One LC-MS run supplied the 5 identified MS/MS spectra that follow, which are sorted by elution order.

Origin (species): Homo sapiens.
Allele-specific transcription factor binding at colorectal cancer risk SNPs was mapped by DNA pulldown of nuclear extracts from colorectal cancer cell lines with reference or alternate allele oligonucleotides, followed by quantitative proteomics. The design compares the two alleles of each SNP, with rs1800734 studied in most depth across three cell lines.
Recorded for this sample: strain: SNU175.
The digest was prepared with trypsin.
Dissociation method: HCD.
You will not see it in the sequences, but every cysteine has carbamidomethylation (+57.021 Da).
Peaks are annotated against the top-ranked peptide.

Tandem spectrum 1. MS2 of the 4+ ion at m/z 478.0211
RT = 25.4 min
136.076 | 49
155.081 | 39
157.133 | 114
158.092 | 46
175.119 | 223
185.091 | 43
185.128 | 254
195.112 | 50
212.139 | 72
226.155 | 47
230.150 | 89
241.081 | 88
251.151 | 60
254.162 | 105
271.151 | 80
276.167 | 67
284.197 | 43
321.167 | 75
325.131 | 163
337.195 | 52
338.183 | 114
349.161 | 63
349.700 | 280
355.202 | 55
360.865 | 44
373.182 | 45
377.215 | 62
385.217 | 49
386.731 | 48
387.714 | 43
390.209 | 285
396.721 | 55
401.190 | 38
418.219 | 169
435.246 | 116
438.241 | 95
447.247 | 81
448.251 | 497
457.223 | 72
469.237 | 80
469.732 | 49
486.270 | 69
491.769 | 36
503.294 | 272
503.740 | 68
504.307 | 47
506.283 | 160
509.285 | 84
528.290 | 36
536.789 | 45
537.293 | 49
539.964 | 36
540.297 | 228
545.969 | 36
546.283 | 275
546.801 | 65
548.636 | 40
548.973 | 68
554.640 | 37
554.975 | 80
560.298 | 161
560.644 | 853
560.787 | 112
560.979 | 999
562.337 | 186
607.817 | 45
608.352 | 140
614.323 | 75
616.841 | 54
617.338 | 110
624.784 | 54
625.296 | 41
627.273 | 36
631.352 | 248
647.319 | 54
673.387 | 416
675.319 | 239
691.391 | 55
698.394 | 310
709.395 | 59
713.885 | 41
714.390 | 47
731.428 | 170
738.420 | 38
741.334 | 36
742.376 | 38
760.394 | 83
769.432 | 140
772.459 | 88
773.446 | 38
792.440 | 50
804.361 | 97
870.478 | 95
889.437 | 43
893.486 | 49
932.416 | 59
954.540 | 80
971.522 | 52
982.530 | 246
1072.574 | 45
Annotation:
175.12 → y1+
276.17 → y2+
377.22 → y3+
448.25 → y4+
698.39 → y6+
349.70 → y6++
769.43 → y7+
385.22 → y7++
870.48 → y8+
971.52 → y9+
486.27 → y9++
1072.57 → y10+
536.79 → y10++
713.89 → y14++
528.29 → y15+++
560.64 → y16+++
230.15 → b2+
738.42 → b7+
158.09 → y1-NH3+
212.14 → b2-H2O+
509.29 → internal PRPSA
608.35 → internal PRPSAV
537.29 → y10++ M+1
560.98 → y16+++ M+1
714.39 → y14++ M+1
Interpretation: TKPRPSAVTTTAHLATTR
Match probability: 0.99
From protein: Three-prime repair exonuclease 1 (TREX1, Q9NSU2)
Location: 241-258
Taxon: Homo sapiens
Order taken from the database: T1-K2, P5-A7, H13-L14

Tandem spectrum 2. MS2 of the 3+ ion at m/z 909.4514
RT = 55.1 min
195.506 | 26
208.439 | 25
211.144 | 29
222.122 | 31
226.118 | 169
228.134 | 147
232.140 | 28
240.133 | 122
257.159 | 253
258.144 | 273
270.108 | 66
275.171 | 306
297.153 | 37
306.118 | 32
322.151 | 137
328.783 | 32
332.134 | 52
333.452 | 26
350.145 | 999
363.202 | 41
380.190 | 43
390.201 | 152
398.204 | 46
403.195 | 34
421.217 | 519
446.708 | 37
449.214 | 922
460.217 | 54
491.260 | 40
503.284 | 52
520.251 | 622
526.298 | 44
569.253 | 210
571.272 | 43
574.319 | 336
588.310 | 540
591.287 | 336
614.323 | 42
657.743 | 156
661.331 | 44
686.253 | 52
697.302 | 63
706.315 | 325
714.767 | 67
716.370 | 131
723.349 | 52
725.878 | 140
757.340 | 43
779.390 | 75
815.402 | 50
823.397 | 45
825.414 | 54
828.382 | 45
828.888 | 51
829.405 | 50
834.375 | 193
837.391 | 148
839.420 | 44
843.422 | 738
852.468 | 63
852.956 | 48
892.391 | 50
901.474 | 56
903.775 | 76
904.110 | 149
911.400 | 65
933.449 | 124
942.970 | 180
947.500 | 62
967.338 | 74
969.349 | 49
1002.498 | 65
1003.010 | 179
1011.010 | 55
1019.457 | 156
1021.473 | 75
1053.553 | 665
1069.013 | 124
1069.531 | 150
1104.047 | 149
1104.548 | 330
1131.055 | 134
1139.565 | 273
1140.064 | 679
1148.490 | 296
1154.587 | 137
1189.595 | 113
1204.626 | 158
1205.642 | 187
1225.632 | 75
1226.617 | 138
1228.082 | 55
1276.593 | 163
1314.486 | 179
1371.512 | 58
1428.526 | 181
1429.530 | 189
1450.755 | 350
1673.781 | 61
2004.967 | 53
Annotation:
275.17 → y2+
390.20 → y3+
503.28 → y4+
574.32 → y5+
843.42 → y8+
1053.55 → y10+
1154.59 → y11+
1225.63 → y12+
1450.76 → y14+
725.88 → y14++
1011.01 → y19++
1104.05 → y21++
1139.57 → y22++
350.15 → b3+
449.21 → b4+
520.25 → b5+
591.29 → b6+
706.32 → b7+
834.38 → b8+
1019.46 → b10+
1148.49 → b11+
1276.59 → b12+
1673.78 → b16+
837.39 → b16++
257.16 → y2-H2O+
258.14 → y2-NH3+
825.41 → y8-H2O+
1002.50 → y19-NH3++
1131.06 → y22-NH3++
332.13 → b3-H2O+
828.38 → b16-H2O++
828.89 → b16-NH3++
933.45 → b18-H2O++
322.15 → a3+
421.22 → a4+
903.78 → precursor-NH3+++
211.14 → internal PL
226.12 → internal PQ
270.11 → internal PGD
297.15 → internal PQA
398.20 → internal PQAT
569.25 → internal PGDALD
904.11 → precursor-NH3+++ M+1
1104.55 → y21++ M+1
1140.06 → y22++ M+1
Interpretation: (pyro)-QTHVAADQGQEKPQATPLPGDALDQK
Match probability: 0.99
From protein: Ras-responsive element-binding protein 1 (RREB1, Q92766)
Location: 336-361
Taxon: Homo sapiens
Order taken from the database: Q1-H3, G9-Q10, P13-Q14, P17-L18, P19-D21, Q25-K26

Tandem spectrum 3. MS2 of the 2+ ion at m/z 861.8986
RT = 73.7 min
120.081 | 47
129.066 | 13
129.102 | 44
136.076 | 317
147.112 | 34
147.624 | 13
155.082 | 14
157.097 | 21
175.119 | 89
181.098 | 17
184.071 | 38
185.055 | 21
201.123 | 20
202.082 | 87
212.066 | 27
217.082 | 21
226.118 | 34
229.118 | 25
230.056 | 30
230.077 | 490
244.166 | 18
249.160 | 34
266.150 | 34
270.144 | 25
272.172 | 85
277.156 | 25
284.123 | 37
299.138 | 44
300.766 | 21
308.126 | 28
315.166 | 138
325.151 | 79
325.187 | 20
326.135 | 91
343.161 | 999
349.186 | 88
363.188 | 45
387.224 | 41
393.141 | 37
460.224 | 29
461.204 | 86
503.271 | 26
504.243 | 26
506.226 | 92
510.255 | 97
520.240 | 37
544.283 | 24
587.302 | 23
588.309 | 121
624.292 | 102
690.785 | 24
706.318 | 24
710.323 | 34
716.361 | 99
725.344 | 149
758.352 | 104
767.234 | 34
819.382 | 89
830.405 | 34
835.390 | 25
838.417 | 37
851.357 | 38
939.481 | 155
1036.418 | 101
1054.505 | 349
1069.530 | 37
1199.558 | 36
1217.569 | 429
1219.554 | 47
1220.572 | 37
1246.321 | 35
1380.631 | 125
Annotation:
147.11 → y1+
363.19 → y3+
510.26 → y4+
624.29 → y5+
725.34 → y6+
939.48 → y8+
1054.51 → y9+
1217.57 → y10+
1380.63 → y11+
230.08 → b2+
343.16 → b3+
506.23 → b4+
129.10 → y1-H2O+
1199.56 → y10-H2O+
212.07 → b2-H2O+
325.15 → b3-H2O+
326.14 → b3-NH3+
202.08 → a2+
315.17 → a3+
201.12 → internal DL-CO
217.08 → internal N(deam)T
229.12 → internal DL
249.16 → internal LY-CO
277.16 → internal LY
120.08 → Imm-F
136.08 → Imm-Y
Interpretation: NDLYYN(deam)TITNFSEK
Match probability: 0.99
From protein: Helicase-like transcription factor (HLTF, Q14527)
Location: 268-281
Taxon: Homo sapiens
Order taken from the database: N1-D2, T7-I8, S12-E13

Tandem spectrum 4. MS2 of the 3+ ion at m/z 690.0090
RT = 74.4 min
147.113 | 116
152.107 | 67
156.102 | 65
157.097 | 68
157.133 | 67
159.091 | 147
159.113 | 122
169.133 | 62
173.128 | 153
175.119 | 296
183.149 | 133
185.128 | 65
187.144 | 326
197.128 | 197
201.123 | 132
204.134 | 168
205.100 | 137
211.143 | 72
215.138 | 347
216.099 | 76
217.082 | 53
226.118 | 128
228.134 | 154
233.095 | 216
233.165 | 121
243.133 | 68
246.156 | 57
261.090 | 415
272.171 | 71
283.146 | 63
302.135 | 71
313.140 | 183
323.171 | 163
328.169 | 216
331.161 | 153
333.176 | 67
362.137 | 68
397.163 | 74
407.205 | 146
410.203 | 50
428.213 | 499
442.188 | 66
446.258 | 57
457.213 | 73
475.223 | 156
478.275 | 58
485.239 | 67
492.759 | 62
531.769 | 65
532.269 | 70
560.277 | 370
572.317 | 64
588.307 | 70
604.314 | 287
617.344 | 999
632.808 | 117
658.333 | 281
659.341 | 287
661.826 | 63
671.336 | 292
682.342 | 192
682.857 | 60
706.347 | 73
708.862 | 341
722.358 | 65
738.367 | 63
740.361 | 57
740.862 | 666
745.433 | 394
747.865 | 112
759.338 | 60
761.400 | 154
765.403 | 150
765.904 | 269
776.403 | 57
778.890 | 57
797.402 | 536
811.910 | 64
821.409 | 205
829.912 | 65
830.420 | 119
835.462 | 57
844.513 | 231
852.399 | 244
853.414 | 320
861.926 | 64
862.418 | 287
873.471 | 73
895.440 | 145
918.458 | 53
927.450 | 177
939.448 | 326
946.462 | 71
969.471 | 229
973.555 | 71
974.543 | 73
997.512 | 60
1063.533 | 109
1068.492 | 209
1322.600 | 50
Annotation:
175.12 → y1+
407.21 → y3+
617.34 → y5+
745.43 → y6+
844.51 → y7+
973.56 → y8+
604.31 → y10++
661.83 → y11++
740.86 → y13++
797.40 → y14++
861.93 → y15++
927.45 → y16++
215.14 → b2+
475.22 → b4+
588.31 → b5+
478.28 → y8-H2O++
572.32 → y10-CH4SO++
708.86 → y13-CH4SO++
765.40 → y14-CH4SO++
853.41 → y15-NH3++
895.44 → y16-CH4SO++
197.13 → b2-H2O+
328.17 → b3-H2O+
457.21 → b4-H2O+
671.34 → b6-H2O+
187.14 → a2+
362.14 → internal TME
765.90 → y14-CH4SO++ M+1
Interpretation: LTMELTGDSM(ox)EVKPIMTR
Match probability: 0.99
From protein: Sin3 histone deacetylase corepressor complex component SDS3 (SUDS3, Q9H7L9)
Location: 166-183
Taxon: Homo sapiens
Order taken from the database: L1-T2, T6-G7, S9-M10, P14-I15, M16-T17

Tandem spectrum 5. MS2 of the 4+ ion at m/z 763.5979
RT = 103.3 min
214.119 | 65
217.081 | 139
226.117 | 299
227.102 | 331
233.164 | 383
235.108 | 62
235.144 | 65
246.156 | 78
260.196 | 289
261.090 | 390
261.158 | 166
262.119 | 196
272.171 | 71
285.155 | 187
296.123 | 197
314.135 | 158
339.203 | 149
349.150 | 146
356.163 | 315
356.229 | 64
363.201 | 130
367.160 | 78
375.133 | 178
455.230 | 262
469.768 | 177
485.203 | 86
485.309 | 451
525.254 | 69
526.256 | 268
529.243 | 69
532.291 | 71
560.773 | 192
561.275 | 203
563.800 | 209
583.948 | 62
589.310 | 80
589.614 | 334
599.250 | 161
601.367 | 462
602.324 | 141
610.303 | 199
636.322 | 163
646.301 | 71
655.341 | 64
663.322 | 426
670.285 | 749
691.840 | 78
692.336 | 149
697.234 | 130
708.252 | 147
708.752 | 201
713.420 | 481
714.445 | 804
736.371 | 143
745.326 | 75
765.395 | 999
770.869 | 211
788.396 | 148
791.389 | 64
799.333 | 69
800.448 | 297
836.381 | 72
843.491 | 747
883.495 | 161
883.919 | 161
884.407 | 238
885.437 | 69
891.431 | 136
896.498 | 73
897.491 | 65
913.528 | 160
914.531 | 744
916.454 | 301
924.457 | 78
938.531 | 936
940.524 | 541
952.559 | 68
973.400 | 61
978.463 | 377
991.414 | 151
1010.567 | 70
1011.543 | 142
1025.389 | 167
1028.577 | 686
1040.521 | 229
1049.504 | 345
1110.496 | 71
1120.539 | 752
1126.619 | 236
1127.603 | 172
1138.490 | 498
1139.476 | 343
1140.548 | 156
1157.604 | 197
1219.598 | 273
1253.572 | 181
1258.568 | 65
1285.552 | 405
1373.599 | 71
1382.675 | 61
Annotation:
363.20 → y3+
526.26 → y4+
663.32 → y5+
891.43 → y7+
978.46 → y8+
1049.50 → y9+
525.25 → y9++
1120.54 → y10+
560.77 → y10++
1219.60 → y11+
610.30 → y11++
1382.68 → y12+
691.84 → y12++
770.87 → y14++
883.92 → y16++
589.61 → y16+++
261.16 → b2+
991.41 → b8+
1138.49 → b9+
1285.55 → b10+
646.30 → y5-NH3+
973.40 → b8-H2O+
233.16 → a2+
1110.50 → a9+
296.12 → internal PES-H2O
314.14 → internal PES
529.24 → internal EVHY
561.28 → y10++ M+1
Interpretation: FLAEYHDDFFPESAYVAASEVHYSTR
Match probability: 0.99
From protein: MSL complex subunit 3B (MSL3B, P0C860)
Location: 323-348
Taxon: Homo sapiens
Order taken from the database: F1-L2, A3-D8, P11-E12, S13-A14, E20-V21, S24-R26